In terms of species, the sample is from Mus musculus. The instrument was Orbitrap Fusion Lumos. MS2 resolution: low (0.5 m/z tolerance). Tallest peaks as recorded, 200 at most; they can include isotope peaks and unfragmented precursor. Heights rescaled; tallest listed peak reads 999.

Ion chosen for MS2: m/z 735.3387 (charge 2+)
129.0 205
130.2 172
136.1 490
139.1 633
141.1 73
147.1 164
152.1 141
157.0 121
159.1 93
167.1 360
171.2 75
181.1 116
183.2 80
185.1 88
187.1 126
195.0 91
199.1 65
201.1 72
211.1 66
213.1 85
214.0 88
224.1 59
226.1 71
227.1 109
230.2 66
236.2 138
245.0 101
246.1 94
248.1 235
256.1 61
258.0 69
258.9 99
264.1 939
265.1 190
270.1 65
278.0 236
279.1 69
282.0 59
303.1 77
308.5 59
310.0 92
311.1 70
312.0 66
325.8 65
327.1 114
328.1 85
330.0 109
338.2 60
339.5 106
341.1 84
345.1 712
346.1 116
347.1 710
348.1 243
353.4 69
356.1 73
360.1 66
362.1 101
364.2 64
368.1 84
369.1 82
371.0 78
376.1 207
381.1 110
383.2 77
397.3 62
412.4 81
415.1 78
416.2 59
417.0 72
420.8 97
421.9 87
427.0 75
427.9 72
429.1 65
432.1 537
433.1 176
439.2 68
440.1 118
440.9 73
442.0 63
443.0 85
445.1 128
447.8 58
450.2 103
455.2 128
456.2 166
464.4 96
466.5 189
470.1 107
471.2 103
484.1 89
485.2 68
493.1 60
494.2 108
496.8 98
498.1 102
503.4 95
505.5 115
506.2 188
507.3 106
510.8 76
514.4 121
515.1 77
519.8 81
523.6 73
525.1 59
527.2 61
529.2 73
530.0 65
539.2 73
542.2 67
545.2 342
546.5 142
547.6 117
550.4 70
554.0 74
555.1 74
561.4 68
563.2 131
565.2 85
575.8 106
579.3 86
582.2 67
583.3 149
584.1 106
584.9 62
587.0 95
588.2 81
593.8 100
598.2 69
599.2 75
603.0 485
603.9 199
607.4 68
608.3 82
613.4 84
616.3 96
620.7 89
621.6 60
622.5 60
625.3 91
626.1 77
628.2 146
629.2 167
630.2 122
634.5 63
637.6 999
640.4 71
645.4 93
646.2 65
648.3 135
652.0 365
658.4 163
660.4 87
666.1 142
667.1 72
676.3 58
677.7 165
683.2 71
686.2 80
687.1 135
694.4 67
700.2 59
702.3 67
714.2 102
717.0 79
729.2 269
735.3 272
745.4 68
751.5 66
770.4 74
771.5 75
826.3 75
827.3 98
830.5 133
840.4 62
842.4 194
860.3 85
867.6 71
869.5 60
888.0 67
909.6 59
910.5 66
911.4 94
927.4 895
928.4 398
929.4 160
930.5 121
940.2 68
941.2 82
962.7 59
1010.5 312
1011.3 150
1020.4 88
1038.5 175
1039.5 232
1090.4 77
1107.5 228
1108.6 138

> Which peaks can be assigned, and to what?
  147.1 y1
  248.1 y2
  345.1 y3
  432.1 y4
  545.2 y5
  658.4 y6
  830.5 y8
  927.4 y9
  652.0 y12^2+
  362.1 b3
  129.0 y1-H2O
  327.1 y3-H2O
  415.1 y4-NH3
  527.2 y5-H2O
  640.4 y6-H2O
  910.5 y9-NH3
  1010.5 y10-H3PO4
  1107.5 y11-H3PO4
  167.1 b2-H3PO4
  264.1 b3-H3PO4
  445.1 b4-H3PO4
  525.1 b4-H2O
  542.2 b5-H3PO4
  714.2 b7-H3PO4
  827.3 b8-H3PO4
  515.1 a4
  433.1 y4 iso1
  928.4 y9 iso1
  1011.3 y10-H3PO4 iso1

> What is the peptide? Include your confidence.
S[Phospho]PPT[Phospho]PTALLSPTK
Confidence: 99%

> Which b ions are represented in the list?
b3.